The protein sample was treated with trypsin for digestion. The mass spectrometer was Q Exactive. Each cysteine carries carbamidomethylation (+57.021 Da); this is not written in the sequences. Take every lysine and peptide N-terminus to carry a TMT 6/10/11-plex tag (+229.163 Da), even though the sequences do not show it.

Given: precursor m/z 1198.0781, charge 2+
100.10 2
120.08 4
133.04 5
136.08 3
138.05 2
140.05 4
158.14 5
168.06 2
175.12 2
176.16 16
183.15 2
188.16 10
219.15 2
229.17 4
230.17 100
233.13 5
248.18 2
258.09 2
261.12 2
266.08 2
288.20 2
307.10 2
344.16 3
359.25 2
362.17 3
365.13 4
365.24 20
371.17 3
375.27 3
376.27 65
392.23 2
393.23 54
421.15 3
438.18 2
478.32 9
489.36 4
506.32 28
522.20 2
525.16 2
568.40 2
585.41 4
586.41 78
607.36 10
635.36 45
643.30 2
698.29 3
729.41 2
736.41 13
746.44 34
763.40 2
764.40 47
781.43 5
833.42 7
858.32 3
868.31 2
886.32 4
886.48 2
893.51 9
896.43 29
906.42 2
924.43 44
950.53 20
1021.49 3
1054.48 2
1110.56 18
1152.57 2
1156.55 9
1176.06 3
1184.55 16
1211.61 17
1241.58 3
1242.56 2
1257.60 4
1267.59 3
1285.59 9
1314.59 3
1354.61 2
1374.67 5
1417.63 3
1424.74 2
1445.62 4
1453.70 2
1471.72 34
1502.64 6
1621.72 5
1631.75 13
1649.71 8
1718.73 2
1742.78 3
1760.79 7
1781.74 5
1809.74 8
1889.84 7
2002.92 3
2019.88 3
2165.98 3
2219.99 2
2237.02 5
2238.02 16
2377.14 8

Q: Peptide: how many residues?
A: 15 residues long.

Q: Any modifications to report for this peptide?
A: No, nothing to report.

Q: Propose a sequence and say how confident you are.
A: YLEECPYTCGFCPLK [99%]

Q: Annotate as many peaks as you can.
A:
376.27: y(1)
489.36: y(2)
586.41: y(3)
746.44: y(4)
893.51: y(5)
950.53: y(6)
1110.56: y(7)
1211.61: y(8)
1374.67: y(9)
1471.72: y(10)
1631.75: y(11)
1760.79: y(12)
1889.84: y(13)
2002.92: y(14)
393.23: b(1)
506.32: b(2)
635.36: b(3)
764.40: b(4)
924.43: b(5)
1021.49: b(6)
1184.55: b(7)
1285.59: b(8)
1445.62: b(9)
1502.64: b(10)
1649.71: b(11)
1809.74: b(12)
2019.88: b(14)
359.25: y(1)-NH3
568.40: y(3)-H2O
729.41: y(4)-NH3
1453.70: y(10)-H2O
1742.78: y(12)-H2O
906.42: b(5)-H2O
1267.59: b(8)-H2O
365.24: a(1)
478.32: a(2)
607.36: a(3)
736.41: a(4)
896.43: a(5)
1156.55: a(7)
1257.60: a(8)
1417.63: a(9)
1621.72: a(11)
1781.74: a(12)
233.13: internal PY-CO
258.09: internal CP
261.12: internal PY
344.16: internal PYT-H2O
362.17: internal PYT
365.13: internal CGF
371.17: internal CPL
421.15: internal CPY
522.20: internal CPYT
525.16: internal CGFC
120.08: imm(F)
133.04: imm(C(cam))
136.08: imm(Y)
230.17: cleaved tag

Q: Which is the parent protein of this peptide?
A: ShKT domain-containing protein (NEMVEDRAFT_v1g198760, A7RLA1), residues 348 to 362.

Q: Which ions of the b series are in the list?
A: b1, b2, b3, b4, b5, b6, b7, b8, b9, b10, b11, b12 and b14.

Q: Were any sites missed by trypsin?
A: There are none.